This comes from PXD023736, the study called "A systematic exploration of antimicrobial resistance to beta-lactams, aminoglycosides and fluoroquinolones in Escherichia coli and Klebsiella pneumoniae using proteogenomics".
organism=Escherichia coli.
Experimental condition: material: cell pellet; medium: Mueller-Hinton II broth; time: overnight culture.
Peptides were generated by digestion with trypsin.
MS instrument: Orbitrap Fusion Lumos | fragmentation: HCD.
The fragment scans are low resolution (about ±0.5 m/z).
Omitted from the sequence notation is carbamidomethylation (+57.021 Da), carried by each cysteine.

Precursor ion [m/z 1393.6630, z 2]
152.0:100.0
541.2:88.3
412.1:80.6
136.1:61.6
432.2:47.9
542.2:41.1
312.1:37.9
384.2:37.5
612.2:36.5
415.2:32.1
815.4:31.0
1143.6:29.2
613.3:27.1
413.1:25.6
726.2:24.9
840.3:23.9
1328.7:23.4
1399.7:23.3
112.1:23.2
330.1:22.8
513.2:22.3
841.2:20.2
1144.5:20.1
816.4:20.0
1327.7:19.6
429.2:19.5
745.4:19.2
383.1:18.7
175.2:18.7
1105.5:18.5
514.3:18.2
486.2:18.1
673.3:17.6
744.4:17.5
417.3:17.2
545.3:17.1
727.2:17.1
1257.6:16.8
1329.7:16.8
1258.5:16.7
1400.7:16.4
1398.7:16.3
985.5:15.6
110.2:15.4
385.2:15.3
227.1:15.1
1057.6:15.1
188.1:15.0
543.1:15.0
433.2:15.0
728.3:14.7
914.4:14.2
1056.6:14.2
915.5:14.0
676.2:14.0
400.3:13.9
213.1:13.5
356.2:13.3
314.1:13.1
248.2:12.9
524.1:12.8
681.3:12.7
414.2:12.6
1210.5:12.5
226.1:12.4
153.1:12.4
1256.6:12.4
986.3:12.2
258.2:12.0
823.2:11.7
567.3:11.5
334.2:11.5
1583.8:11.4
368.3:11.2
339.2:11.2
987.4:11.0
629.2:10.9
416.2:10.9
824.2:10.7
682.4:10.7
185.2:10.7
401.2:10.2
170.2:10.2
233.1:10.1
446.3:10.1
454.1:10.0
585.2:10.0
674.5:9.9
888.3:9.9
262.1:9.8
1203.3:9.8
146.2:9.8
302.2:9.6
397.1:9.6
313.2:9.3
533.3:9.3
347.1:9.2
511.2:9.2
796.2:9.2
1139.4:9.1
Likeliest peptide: QFHEANNM(ox)TDALAALSAAVAAQLPCR
Match confidence: favoured
Could also be: QYHEANNMTDALAALSAAVAAQLPCR [outside chance]
The evidence is split between these peptides.
Observed mass: 2785.311 Da
Fragment annotation for the first candidate: 110.2 [imm H]; 175.2 [y1]; 248.2 [a2]; 413.1 [b3]; 432.2 [y3]; 433.2 [y3 isotope]; 524.1 [b4-H2O]; 545.3 [y4]; 585.2 [a5]; 613.3 [b5]; 673.3 [y5]; 674.5 [y5 isotope]; 744.4 [y6]; 815.4 [y7]; 816.4 [y7 isotope]; 914.4 [y8]; 985.5 [y9]; 986.3 [y9 isotope]; 1056.6 [y10]; 1143.6 [y11]; 1144.5 [y11 isotope]; 1256.6 [y12]; 1327.7 [y13]; 1398.7 [y14]